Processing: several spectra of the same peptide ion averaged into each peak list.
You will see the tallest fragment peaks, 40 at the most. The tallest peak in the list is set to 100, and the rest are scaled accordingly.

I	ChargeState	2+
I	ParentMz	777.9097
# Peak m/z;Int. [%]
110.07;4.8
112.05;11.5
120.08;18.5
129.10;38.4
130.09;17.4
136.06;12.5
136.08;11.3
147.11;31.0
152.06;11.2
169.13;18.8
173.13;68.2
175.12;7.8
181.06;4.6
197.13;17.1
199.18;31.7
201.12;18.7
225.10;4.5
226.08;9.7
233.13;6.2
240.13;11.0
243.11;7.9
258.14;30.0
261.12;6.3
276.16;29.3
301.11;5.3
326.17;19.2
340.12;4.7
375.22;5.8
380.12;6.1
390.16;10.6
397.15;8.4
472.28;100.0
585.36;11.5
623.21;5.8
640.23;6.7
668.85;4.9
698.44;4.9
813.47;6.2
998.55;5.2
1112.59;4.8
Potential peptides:
#1 TVQNNGQDLLPVEK: 99%
Molecular formula: C66H111N19O24
Theoretical neutral mass: 1553.8049 Da
Bonds covered: 10 of 13
Order not shown by the fragments: T1-V2, Q3-N4, G6-Q7
Fragment matches: {"y1-H2O": 129.10, "y1-NH3": 130.09, "y1": 147.11, "internal-PV-CO": 169.13, "a2": 173.13, "internal-PV": 197.13, "b2": 201.12, "internal-QN": 243.11, "y2-H2O": 258.14, "y2": 276.16, "internal-GQD": 301.11, "internal-PVE": 326.17, "y3": 375.22, "y4": 472.28, "y5": 585.36, "y12-H2O(2+)": 668.85, "y6": 698.44, "y7": 813.47, "y9": 998.55, "y10": 1112.59}

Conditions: The sample originates from Escherichia coli. Fragmentation = HCD.